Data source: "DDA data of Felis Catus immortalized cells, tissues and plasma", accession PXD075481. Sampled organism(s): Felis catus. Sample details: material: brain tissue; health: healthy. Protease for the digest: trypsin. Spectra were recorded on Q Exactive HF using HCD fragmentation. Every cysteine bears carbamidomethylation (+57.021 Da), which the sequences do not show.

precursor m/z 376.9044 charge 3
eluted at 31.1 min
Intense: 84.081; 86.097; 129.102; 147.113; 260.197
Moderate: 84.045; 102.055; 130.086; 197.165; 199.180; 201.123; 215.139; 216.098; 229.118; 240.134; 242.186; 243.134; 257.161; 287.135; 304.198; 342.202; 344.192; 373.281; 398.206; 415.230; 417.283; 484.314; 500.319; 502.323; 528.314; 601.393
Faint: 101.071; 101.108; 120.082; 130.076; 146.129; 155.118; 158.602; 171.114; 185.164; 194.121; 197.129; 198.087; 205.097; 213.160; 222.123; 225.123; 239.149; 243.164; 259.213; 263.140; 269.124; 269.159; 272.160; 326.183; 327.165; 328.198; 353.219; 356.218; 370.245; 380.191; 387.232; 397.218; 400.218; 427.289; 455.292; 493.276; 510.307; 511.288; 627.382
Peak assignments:
147.113  y1
260.197  y2
373.281  y3
502.323  y4
601.393  y5
257.161  b2
344.192  b3
415.230  b4
528.314  b5
627.382  b6
129.102  y1-H2O
130.086  y1-NH3
242.186  y2-H2O
484.314  y4-H2O
239.149  b2-H2O
240.134  b2-NH3
326.183  b3-H2O
327.165  b3-NH3
397.218  b4-H2O
398.206  b4-NH3
510.307  b5-H2O
511.288  b5-NH3
101.108  a1
387.232  a4
500.319  a5
185.164  int(LV-CO)
198.087  int(QS-H2O)
201.123  int(VE-CO)
213.160  int(LV)
215.139  int(EL-CO)
216.098  int(QS)
225.123  int(EL-H2O)
229.118  int(VE)
243.134  int(EL)
269.124  int(QSA-H2O)
272.160  int(SAL)
287.135  int(QSA)
342.202  int(LVE)
356.218  int(ELL)
400.218  int(QSAL)
84.045  Imm-E-H2O
84.081  Imm-K-NH3
86.097  Imm-L/I
101.071  Imm-Q
102.055  Imm-E
Possible peptides:
* KQSALVELLK | 99%
Mods: none
Monoisotopic mass: 1127.6914 Da
Error: -0.0 ppm
Matched intensity: 89%
Backbone bonds with an ion: 8 of 9
Protein's organism: Felis catus